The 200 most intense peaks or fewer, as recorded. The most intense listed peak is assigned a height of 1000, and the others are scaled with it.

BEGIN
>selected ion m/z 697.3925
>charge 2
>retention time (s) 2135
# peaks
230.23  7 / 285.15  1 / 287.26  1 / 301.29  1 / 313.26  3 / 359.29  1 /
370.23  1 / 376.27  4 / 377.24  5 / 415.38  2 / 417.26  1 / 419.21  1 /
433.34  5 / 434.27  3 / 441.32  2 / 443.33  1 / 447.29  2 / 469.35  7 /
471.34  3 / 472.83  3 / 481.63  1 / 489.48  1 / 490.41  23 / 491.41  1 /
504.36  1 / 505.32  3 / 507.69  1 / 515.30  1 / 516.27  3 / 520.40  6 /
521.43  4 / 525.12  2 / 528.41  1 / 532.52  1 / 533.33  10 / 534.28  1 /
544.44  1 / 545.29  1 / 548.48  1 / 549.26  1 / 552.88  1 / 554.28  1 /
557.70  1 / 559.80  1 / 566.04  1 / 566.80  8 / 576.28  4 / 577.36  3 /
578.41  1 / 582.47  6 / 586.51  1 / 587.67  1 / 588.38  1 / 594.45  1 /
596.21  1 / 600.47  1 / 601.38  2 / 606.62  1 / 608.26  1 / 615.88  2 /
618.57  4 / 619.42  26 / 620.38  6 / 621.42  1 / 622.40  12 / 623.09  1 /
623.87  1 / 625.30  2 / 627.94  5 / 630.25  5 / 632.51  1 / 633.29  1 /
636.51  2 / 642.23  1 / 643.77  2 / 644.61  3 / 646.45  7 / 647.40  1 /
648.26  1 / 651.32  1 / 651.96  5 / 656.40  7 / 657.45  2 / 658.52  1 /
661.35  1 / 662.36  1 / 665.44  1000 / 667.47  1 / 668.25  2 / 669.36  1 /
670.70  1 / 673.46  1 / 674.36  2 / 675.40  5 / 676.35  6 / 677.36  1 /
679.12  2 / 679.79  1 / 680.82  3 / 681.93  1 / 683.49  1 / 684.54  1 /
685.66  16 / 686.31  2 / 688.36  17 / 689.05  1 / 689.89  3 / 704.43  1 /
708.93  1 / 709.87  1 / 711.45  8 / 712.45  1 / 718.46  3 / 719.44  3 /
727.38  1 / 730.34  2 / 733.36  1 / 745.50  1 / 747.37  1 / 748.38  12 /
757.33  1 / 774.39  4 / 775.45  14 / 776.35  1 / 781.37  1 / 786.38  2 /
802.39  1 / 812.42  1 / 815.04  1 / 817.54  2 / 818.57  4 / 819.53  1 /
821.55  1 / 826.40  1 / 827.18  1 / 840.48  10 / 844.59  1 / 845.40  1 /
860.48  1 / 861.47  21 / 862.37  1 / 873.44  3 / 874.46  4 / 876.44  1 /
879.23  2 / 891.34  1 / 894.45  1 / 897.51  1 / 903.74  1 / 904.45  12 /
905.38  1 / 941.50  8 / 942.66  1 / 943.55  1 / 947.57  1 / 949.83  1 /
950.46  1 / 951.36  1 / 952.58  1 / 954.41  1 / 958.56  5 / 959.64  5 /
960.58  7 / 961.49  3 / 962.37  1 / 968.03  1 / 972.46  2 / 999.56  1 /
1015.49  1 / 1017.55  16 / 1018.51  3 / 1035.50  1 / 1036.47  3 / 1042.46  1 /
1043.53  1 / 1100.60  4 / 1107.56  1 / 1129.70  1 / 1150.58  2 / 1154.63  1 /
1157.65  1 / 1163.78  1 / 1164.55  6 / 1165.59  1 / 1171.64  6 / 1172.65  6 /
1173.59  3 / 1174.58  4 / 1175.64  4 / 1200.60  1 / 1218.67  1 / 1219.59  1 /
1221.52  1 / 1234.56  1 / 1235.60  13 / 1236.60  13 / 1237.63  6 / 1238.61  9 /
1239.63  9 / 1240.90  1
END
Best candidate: [TMT6plex]-M[Oxidation]GVLEEGGK[TMT6plex] [0.90]
PTMs: a TMT 6/10/11-plex tag on the N-terminus, oxidation on M1 and a TMT 6/10/11-plex tag on K9
Theoretical neutral mass: 1392.7688 Da
Precursor error: +1.1 ppm
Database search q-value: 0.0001
Protein: G patch domain-containing protein 4 (GPATCH4, Q5T3I0)
Location: 303-311
Peak identities: y3 490.41 | y3 M+1 491.41 | y4 619.42 | y4 M+1 620.38 | y6 861.47 | y6 M+1 862.37

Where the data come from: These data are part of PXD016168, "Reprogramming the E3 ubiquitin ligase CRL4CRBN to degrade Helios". Organism(s): Homo sapiens. Conditions of this sample: run type: fraction series; strain: Jurkat; material: cells; health: T-cell acute lymphoblastic leukemia cell line; time: 4 hours; tmt channels: vehicle (DMSO) x3, ALV1 1 µM, ALV2 1 µM; fraction: 6. Peptides were generated by digestion with trypsin. Measured on Orbitrap Fusion Lumos (CID). MS2 resolution: low (0.5 m/z tolerance).